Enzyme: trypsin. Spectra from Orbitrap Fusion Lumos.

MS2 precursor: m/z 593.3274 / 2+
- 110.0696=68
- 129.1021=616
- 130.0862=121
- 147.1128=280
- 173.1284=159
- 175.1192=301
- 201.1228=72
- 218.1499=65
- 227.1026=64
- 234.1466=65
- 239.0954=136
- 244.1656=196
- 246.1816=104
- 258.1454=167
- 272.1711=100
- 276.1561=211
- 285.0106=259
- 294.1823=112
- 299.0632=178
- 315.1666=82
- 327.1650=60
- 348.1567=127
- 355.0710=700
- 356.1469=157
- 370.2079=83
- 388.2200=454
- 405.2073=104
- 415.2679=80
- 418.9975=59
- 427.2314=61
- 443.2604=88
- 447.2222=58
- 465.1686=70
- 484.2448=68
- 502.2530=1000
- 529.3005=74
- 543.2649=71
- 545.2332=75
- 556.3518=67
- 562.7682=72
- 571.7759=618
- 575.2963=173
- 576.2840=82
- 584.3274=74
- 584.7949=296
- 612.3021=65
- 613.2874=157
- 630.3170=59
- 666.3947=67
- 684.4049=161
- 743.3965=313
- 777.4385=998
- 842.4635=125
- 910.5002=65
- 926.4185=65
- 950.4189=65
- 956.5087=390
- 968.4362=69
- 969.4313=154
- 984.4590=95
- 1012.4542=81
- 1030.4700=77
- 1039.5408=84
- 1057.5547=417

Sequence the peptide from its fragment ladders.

The neutral mass of the precursor (m/z 593.3274, 2+) is 1184.640 Da.

Starting from water plus a proton (19.018), the y series reads from the C-terminus:
y1 147.1128: +128.0950 = K
y2 276.1561: +129.0433 = E
y4 502.2530: +226.0969 = a gap that fits E + P (order open)
y5 630.3170: +128.0640 = Q
y6 743.3965: +113.0795 = L/I
y7 842.4635: +99.0670 = V
y8 956.5087: +114.0452 = N
y9 1057.5547: +101.0460 = T
Subtract the last y ion from the whole peptide (MH+): 128.09 = K

b-ion series, N-terminus onward, starting at 1.007 (a proton):
b? 443.2604: +442.2531 = a gap, not read here
b? 556.3518: +113.0914 = L/I
b? 684.4049: +128.0531 = Q
b? 910.5002: +226.0953 = a gap that fits E + P (order open)
b? 1039.5408: +129.0406 = E
How far from the last b ion to MH+ minus water? 128.10 = K

The steps fix KTNVLQ<226.0953>EK, where a mass stands for residues that they leave open. Each L may be isoleucine.

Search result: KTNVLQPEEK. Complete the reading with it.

Gap 226.0953 -> PE (226.095)
Its calculated mass is 1184.640 Da, and the precursor gives 1184.640.

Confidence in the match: very high
What each peak is: 129.1021 [y1-18] | 130.0862 [y1-17] | 147.1128 [y1] | 258.1454 [y2-18] | 276.1561 [y2] | 315.1666 [int TNV] | 327.1650 [b3-17] | 356.1469 [int PEE] | 415.2679 [a4] | 443.2604 [b4] | 484.2448 [y4-18] | 502.2530 [y4] | 556.3518 [b5] | 584.3274 [parent-18^2+] | 612.3021 [y5-18] | 613.2874 [y5-17] | 630.3170 [y5] | 666.3947 [b6-18] | 684.4049 [b6] | 743.3965 [y6] | 842.4635 [y7] | 910.5002 [b8] | 956.5087 [y8] | 1039.5408 [b9] | 1057.5547 [y9]